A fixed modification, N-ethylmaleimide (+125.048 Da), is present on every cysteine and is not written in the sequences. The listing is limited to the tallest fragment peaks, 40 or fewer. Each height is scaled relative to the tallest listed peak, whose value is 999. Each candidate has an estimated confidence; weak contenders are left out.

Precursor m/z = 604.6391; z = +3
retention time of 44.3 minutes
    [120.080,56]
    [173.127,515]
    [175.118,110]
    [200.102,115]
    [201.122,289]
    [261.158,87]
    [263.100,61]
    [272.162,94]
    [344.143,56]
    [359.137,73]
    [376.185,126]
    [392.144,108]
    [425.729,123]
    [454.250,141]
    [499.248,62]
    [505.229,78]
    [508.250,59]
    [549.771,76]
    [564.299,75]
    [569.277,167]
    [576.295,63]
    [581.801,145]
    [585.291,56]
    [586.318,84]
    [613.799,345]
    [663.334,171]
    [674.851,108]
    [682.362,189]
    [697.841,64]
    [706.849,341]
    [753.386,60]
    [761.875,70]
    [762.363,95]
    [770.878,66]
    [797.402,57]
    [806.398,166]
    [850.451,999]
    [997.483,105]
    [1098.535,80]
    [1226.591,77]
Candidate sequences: {"SLAQSVGATM[Oxidation]PALDAAHR": "confident, 99%"}
Calculated monoisotopic mass: 1810.8996 Da; Precursor mass error: -2.3 ppm; Bond coverage: 13 of 17; Precursor neutral mass: 1810.895 Da; Order taken from the database: S1-L2, P11-A12, A15-H17
What each peak is:
    [120.080,56] ?
    [173.127,515] a2
    [175.118,110] y1
    [200.102,115] internal-AQ
    [201.122,289] b2
    [261.158,87] ?
    [263.100,61] ?
    [272.162,94] b3
    [344.143,56] ?
    [359.137,73] ?
    [376.185,126] ?
    [392.144,108] ?
    [425.729,123] y8++
    [454.250,141] y4
    [499.248,62] y9++
    [505.229,78] ?
    [508.250,59] ?
    [549.771,76] y10++
    [564.299,75] ?
    [569.277,167] y5
    [576.295,63] ?
    [581.801,145] y12-CH4SO++
    [585.291,56] y11++
    [586.318,84] b6
    [613.799,345] y12++
    [663.334,171] y13++
    [674.851,108] y14-CH4SO++
    [682.362,189] y6
    [697.841,64] y14-H2O++
    [706.849,341] y14++
    [753.386,60] ?
    [761.875,70] y15-H2O++
    [762.363,95] y15-NH3++
    [770.878,66] y15++
    [797.402,57] ?
    [806.398,166] y16++
    [850.451,999] y8
    [997.483,105] y9
    [1098.535,80] y10
    [1226.591,77] y12

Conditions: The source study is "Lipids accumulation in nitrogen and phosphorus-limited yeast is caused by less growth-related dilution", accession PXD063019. The study covers Yarrowia lipolytica and Rhodotorula toruloides. Peptides were produced with trypsin as the protease. Fragmentation mode: HCD.